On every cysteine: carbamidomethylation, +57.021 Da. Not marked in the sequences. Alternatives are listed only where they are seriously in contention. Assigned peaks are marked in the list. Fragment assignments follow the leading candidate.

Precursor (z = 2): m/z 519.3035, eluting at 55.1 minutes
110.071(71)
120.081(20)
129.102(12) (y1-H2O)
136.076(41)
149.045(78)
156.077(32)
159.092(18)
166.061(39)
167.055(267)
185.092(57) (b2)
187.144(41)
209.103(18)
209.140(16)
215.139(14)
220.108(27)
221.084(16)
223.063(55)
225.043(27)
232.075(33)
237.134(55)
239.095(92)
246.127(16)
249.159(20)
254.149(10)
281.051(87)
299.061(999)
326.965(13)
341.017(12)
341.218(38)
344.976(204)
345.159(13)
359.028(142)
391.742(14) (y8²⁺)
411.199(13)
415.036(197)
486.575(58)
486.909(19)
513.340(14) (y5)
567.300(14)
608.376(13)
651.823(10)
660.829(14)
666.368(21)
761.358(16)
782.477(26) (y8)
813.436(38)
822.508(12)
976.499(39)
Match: (ac)-AAAPATPVLGK
Chance of being right: 0.90
PTMs: acetylation on the N-terminus | Formula: C47H80N12O14 | Theoretical neutral mass: 1036.5917 Da | Share of listed intensity explained: 4% | Cleavages seen: 3 of 10 | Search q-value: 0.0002 | Protein: UDP-glucuronate decarboxylase (A0A0F7SHV6) | Measured neutral mass: 1036.592 Da

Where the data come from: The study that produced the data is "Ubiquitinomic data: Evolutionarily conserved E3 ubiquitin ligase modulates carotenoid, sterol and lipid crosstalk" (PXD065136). Sample species: Phaffia rhodozyma. The sample: strain: CBS 6938; genotype: wild type; material: cells; time: 12 h culture; extract: K-ε-GG ubiquitin remnant peptide enrichment. The digesting enzyme was trypsin. Run on Q Exactive HF-X, fragmented with HCD.